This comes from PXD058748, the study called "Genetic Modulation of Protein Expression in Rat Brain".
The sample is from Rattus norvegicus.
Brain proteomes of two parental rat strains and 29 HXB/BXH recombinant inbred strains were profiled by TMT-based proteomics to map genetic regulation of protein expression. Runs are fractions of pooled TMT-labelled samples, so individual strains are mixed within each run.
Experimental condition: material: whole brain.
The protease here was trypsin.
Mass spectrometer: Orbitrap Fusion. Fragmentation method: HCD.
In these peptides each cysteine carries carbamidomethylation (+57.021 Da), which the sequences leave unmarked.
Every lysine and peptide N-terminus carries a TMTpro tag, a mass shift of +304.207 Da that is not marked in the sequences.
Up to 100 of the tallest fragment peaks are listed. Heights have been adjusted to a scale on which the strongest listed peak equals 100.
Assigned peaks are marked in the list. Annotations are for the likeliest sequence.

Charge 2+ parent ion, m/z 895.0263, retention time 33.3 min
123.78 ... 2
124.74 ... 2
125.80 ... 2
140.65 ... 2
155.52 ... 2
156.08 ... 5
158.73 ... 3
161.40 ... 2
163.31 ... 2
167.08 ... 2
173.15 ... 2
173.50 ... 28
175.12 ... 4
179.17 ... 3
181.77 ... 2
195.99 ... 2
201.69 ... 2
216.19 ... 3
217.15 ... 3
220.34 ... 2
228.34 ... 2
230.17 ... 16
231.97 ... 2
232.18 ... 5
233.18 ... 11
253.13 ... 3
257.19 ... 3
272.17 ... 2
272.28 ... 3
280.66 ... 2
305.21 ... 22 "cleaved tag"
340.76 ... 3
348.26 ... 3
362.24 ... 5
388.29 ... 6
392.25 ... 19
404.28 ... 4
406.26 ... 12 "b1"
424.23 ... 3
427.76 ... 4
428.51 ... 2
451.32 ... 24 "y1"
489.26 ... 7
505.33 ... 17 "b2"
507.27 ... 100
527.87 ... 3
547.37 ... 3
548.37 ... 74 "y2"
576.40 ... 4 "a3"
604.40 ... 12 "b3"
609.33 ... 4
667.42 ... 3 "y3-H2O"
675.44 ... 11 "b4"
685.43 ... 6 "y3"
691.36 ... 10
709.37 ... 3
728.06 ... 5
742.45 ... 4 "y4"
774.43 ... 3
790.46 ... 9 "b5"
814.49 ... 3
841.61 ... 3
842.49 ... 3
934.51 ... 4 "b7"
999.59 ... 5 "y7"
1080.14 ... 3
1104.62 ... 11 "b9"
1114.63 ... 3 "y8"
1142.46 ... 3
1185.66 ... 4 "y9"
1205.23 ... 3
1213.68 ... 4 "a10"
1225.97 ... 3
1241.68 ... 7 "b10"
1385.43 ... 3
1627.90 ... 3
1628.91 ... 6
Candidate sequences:
1) TVVADGSLGHPK (99%)
Elemental formula: C67[13C]14H135N17[15N]4O23; Mass error: -0.6 ppm; Explained intensity: 41%; Observed mass: 1788.038 Da; Residues the ladder does not order: G6-S7